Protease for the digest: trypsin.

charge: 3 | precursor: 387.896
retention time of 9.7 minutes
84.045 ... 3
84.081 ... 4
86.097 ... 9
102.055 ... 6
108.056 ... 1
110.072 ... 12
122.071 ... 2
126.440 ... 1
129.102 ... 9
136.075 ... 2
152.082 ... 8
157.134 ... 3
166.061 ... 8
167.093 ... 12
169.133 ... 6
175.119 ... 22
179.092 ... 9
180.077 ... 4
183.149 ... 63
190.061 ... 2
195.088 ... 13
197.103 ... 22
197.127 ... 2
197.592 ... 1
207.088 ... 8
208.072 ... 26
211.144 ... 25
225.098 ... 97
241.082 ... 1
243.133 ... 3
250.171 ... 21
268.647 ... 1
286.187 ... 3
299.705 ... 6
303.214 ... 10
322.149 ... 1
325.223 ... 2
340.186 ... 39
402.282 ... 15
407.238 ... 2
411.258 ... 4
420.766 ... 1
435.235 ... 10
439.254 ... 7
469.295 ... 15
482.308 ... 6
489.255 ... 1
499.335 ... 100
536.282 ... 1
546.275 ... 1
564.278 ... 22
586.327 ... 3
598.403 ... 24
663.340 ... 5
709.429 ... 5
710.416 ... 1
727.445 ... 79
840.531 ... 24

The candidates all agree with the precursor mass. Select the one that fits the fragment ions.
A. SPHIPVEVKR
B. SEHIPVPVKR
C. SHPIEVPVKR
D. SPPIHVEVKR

The peptide is SHPIEVPVKR (C). Ion matches (b and y): 8 for A, 9 for B, 16 for C and 3 for D.

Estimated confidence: 99%
Peak labels:
m/z 499.34: y4
m/z 225.10: b2
m/z 727.45: y6
m/z 183.15: internal PI-CO
m/z 340.19: internal PIE
m/z 211.14: internal PI
m/z 598.40: y5
m/z 840.53: y7
m/z 175.12: y1
m/z 564.28: b5
m/z 197.10: a2
m/z 250.17: y4 2+
m/z 402.28: y3
m/z 469.30: y8 2+
m/z 110.07: immonium H
m/z 303.21: y2
m/z 435.24: b4
m/z 86.10: immonium L/I
m/z 207.09: b2-H2O
m/z 439.25: internal PIEV
m/z 169.13: internal VP-CO
m/z 482.31: y4-NH3
m/z 102.06: immonium E
m/z 299.71: y5 2+
m/z 663.34: b6
m/z 709.43: y6-H2O
m/z 84.08: immonium K-NH3
m/z 286.19: y2-NH3
m/z 243.13: internal IE
m/z 84.05: immonium E-H2O
m/z 325.22: internal PVK
m/z 197.13: internal VP
m/z 407.24: a4
m/z 536.28: a5
m/z 420.77: y7 2+
m/z 710.42: y6-NH3
m/z 322.15: b3